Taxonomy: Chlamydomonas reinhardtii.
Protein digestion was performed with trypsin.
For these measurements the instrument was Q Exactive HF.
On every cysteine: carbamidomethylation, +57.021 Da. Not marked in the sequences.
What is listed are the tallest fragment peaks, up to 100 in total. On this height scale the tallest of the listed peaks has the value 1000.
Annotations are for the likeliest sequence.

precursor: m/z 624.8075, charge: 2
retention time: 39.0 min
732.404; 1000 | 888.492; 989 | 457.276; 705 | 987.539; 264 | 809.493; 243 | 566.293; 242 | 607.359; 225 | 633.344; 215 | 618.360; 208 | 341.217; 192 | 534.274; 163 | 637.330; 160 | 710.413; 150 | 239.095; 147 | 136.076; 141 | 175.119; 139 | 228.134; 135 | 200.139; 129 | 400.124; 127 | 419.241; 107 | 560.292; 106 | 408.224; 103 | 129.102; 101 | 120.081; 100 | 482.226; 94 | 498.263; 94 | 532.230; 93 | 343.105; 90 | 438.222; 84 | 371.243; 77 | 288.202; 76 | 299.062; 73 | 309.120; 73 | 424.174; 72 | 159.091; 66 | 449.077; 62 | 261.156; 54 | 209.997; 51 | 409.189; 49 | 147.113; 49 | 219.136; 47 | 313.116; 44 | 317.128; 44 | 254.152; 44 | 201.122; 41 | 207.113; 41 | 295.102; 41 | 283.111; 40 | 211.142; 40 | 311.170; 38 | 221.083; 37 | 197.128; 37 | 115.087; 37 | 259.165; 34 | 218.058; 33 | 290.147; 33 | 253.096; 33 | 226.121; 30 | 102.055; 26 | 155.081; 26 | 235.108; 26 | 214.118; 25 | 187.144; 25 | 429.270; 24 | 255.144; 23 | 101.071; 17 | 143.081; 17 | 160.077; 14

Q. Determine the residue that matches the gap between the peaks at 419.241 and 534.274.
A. Measured gap 115.033 versus residue mass 115.027: a match to aspartate (D).

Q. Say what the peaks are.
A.
175.119: y1
288.202: y2
419.241: y3
534.274: y4
633.344: y5
732.404: y6
888.492: y8
560.292: y10^2
343.105: b3-H2O
400.124: b4-H2O
102.055: a1
317.128: internal CGV

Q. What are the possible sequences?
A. EACGVVVDMIR, 99%

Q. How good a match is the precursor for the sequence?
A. The theoretical m/z is 624.8074, which gives an error of +0.2 ppm.